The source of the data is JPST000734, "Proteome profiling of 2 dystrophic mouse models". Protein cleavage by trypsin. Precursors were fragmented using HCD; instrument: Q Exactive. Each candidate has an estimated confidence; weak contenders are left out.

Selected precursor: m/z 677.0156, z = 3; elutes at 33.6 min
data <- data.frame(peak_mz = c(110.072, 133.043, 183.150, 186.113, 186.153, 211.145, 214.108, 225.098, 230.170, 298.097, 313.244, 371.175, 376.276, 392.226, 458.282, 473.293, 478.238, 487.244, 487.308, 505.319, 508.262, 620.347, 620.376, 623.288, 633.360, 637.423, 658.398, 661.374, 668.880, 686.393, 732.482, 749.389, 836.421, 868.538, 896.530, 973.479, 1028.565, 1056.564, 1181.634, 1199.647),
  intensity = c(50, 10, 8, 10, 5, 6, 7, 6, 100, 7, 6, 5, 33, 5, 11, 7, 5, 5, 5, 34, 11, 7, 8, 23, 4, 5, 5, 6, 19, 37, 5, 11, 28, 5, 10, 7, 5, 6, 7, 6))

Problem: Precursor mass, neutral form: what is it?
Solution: (m/z − 1.00728) × 3 = 2028.025 Da.

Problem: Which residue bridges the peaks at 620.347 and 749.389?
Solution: Difference 129.042, in line with glutamate (E) (residue mass 129.043).

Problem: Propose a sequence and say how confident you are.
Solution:
1) (tmt)-IDK(succ)PLC(cam)HSEDEK(tmt): 0.90

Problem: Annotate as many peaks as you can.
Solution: 110.072 -> imm H; 133.043 -> imm C(cam); 183.150 -> internal PL-CO; 211.145 -> internal PL; 225.098 -> internal HS; 230.170 -> cleaved tag; 298.097 -> internal C(cam)H; 371.175 -> internal PLC(cam); 376.276 -> y1; 392.226 -> b4^2+; 458.282 -> b2; 478.238 -> y6-H2O^2+; 487.244 -> y6^2+; 487.308 -> y2-H2O; 505.319 -> y2; 620.347 -> y3; 658.398 -> a3; 686.393 -> b3; 749.389 -> y4; 836.421 -> y5; 868.538 -> a5; 896.530 -> b5; 973.479 -> y6; 1028.565 -> a6; 1056.564 -> b6

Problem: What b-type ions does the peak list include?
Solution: b2, b3, b4, b5 and b6.